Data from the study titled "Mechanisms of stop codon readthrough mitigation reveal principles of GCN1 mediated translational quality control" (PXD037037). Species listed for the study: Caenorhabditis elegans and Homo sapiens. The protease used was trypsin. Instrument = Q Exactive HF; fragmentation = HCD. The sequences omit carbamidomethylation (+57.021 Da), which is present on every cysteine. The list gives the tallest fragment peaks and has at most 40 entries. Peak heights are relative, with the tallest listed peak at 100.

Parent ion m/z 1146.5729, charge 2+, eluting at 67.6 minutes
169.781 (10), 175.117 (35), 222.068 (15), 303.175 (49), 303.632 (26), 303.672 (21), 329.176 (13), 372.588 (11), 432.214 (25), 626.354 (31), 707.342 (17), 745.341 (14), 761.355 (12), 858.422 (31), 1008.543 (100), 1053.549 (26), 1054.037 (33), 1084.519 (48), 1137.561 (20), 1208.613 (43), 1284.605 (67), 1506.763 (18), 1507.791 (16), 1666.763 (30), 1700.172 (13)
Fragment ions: 175.117 is y1+ +R | 303.175 is y2+ +Q | 432.214 is y3+ +E | 745.341 is y6+ +SPE | 858.422 is y7+ +L | 1084.519 is y9+ +PE | 1284.605 is y11+ +AE | 1666.763 is y15+ | 1053.549 is y19++ | 626.354 is b6+ | 1008.543 is b10+ | 1208.613 is b12+ +AE | 1137.561 is precursor-H2O++
Best candidate: GEAVLRPGLDAEPELSPEEQR
Match probability: 0.90
Modified residues: none | Chemical formula: C97H158N28O36 | Share of listed intensity explained: 72% | Bond coverage: 9 of 20 | From protein: Protein cholesin (CHLSN, Q9BRJ6) | Protein positions: 44-64 | Taxon: Homo sapiens | Order taken from the database: G1-E2, A3-R6, P7-D10, A11-E12, P13-E14, S16-E18